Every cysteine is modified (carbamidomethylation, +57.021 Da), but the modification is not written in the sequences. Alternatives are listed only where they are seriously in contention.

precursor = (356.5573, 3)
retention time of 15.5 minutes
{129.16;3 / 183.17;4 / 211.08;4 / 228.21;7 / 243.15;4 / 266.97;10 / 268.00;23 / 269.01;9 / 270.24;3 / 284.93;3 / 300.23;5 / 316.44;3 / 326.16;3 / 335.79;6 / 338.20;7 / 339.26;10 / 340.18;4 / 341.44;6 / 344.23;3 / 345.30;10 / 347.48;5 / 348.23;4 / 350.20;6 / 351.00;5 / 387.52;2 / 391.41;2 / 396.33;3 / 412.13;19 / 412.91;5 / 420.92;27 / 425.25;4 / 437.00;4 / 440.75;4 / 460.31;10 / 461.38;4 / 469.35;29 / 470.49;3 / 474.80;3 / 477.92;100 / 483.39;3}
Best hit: LNQINKPLK (almost certain)
PTMs: none | Theoretical neutral mass: 1066.6499 Da | Precursor error: +0.2 ppm | Share of listed intensity explained: 48% | Cleavages seen: 3 of 8 | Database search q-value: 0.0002 | Protein: Metallo-beta-lactamase superfamily protein (NWMN_1449, A0A0H3KGQ4) | Position in protein: 40-48 | Protein's organism: Staphylococcus aureus | Order taken from the database: Q3-I4, N5-K9
Ion assignments:
228.21  b2
339.26  y3-H2O or b3-NH3
420.92  y7 2+
469.35  b4
470.49  b4 13C
477.92  y8 2+

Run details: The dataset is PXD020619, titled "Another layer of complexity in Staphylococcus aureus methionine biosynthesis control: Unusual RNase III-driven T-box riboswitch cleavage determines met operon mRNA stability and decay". Origin (species): Staphylococcus aureus subsp. aureus str. Newman. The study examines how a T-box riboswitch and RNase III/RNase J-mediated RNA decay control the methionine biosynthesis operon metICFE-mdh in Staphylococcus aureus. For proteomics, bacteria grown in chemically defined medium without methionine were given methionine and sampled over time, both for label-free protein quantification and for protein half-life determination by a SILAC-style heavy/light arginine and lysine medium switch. Digest: trypsin. Fragmentation mode: CID. Fragments were measured at unit resolution, so match them within 0.5 m/z.